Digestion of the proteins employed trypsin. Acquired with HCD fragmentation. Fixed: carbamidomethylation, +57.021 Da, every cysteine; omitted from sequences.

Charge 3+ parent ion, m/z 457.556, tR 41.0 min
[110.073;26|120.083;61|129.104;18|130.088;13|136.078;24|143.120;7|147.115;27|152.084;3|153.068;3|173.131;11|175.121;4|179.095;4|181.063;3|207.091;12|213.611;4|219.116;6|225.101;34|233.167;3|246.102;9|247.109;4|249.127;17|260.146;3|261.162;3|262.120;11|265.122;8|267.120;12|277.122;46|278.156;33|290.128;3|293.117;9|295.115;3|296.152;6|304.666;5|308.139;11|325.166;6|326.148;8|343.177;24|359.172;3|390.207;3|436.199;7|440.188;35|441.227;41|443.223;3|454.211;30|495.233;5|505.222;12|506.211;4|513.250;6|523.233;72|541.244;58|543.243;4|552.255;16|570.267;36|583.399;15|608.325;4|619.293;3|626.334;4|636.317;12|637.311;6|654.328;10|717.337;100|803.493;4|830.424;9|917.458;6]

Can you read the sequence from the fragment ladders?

The precursor at m/z 457.556 with charge 3+ has a neutral mass of 1369.646 Da.

y-ion series, C-terminus onward, starting at 19.018 (water plus a proton):
y1 147.115: +128.097 = K
y2 278.156: +131.041 = M
y3 441.227: +163.071 = Y
y4 570.267: +129.040 = E
y5 717.337: +147.070 = F
y6 830.424: +113.087 = L/I
y7 917.458: +87.034 = S
End of the y ladder to MH+: 453.20 = residues not identified by this step

The b ions, taken from the N-terminus, build up from a proton (1.007):
b2 225.101: +224.094 = tentatively H + S, order unknown
b3 326.148: +101.047 = T
b4 454.211: +128.063 = Q
b5 541.244: +87.033 = S
b6 654.328: +113.084 = L/I

Together the steps give [224.094]TQSLFEYMK, with each open stretch written as its mass. L = Leu or Ile.

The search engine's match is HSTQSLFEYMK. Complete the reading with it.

224.094: HS, 224.091 by calculation
Peptide mass: 1369.634 Da (calculated).

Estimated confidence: 0.99
Ion assignments:
110.073: H immonium
120.083: F immonium
129.104: y_1-H2O
130.088: y_1-NH3
136.078: Y immonium
147.115: y_1
207.091: b_2-H2O
225.101: b_2
233.167: internal LF-CO
260.146: y_2-H2O
261.162: internal LF
262.120: b_5-H2O^2
265.122: internal EY-CO
267.120: internal YM-CO
277.122: y_4-NH3^2
278.156: y_2
293.117: internal EY
295.115: internal YM
308.139: b_3-H2O
326.148: b_3
359.172: y_5^2
390.207: internal LFE
436.199: b_4-H2O
440.188: internal FEY
441.227: y_3
454.211: b_4
513.250: a_5
523.233: b_5-H2O
541.244: b_5
552.255: y_4-H2O
570.267: y_4
626.334: a_6
636.317: b_6-H2O
654.328: b_6
717.337: y_5
830.424: y_6
917.458: y_7